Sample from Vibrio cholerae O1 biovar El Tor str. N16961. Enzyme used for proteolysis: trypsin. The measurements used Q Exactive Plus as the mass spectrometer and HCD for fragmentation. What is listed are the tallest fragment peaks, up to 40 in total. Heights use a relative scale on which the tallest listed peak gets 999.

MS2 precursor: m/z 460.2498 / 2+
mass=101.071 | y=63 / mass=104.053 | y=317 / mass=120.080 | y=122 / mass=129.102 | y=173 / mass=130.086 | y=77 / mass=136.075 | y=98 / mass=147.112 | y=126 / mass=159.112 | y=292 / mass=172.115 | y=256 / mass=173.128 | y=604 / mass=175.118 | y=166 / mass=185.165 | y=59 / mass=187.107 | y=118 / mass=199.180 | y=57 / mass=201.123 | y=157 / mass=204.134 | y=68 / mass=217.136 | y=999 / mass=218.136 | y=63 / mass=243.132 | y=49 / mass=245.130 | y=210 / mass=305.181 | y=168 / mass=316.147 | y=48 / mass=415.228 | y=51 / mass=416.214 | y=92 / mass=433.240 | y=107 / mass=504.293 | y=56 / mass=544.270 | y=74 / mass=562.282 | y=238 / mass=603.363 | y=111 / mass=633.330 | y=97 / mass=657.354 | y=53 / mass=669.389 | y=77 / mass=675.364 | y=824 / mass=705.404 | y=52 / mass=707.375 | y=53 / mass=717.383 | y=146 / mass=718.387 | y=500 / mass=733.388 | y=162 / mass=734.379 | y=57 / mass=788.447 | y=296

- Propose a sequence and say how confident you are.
  MLLEQTGK
P(correct): 99%

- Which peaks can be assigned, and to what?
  {"a2+": 217.14, "y6+": 675.36, "imm M": 104.05, "y7+": 788.45, "y5+": 562.28, "b2+": 245.13, "y1-H2O+": 129.10, "y3+": 305.18, "y1+": 147.11, "y2-NH3+": 187.11, "y4+": 433.24, "y4-NH3+": 416.21, "y1-NH3+": 130.09, "y5-H2O+": 544.27, "y2+": 204.13, "imm Q": 101.07, "y6-H2O+": 657.35, "y4-H2O+": 415.23, "internal LE": 243.13}

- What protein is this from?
  PTS system, trehalose-specific IIBC component (VC_0910, Q9KTJ2), residues 81 to 88.

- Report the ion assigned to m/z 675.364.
  m/z 675.364 is assigned as y6+, that is, the last 6 residues (LEQTGK), charge 1+.